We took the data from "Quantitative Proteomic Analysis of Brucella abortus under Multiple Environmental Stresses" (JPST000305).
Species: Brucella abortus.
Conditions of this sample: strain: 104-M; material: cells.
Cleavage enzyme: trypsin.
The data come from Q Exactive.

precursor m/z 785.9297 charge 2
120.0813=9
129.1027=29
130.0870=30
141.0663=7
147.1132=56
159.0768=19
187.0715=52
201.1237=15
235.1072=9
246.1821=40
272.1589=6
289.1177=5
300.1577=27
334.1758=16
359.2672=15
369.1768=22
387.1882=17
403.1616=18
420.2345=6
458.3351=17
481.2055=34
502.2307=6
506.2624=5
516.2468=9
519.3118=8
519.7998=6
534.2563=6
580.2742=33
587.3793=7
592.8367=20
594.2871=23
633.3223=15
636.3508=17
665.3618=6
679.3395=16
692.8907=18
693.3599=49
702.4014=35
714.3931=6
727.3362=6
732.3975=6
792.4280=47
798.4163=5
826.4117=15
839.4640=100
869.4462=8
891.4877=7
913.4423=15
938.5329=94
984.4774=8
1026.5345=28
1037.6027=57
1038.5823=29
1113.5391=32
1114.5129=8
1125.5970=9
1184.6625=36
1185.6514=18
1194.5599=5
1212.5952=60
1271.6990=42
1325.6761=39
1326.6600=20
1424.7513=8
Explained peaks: 839.4640 is y7 | 938.5329 is y8 | 1212.5952 is b11 | 1037.6027 is y9 | 147.1132 is y1 | 187.0715 is b2 | 1271.6990 is y11 | 246.1821 is y2 | 1325.6761 is b12 | 1184.6625 is y10 | 702.4014 is y6 | 481.2055 is internal VHDE | 1113.5391 is b10 | 130.0870 is y1-NH3 | 129.1027 is y1-H2O | 300.1577 is b3 | 369.1768 is b4-H2O | 592.8367 is y10^2 | 159.0768 is a2 | 692.8907 is y12^2 | 387.1882 is b4 | 636.3508 is y11^2 | 458.3351 is y4 | 334.1758 is internal SFV | 359.2672 is y3 | 201.1237 is internal LS | 633.3223 is b6 | 516.2468 is b5-H2O | 120.0813 is Imm-F | 235.1072 is internal SF | 1424.7513 is b13 | 519.3118 is y9^2 | 869.4462 is b8 | 984.4774 is b9 | 587.3793 is y5 | 534.2563 is b5 | 420.2345 is y7^2 | 272.1589 is a3 | 714.3931 is b7-H2O | 732.3975 is b7 | 1194.5599 is b11-H2O | 506.2624 is a5
Proposed sequence: GELSFVVHDEVLVK
Estimated confidence: high, 99%
Modified residues: none
Elemental formula: C72H115N17O22
Share of listed intensity explained: 74%
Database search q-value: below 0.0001
Source protein: Large ribosomal subunit protein uL6 (rplF, Q57CS3)
Protein's organism: Brucella abortus
Precursor neutral mass: 1569.845 Da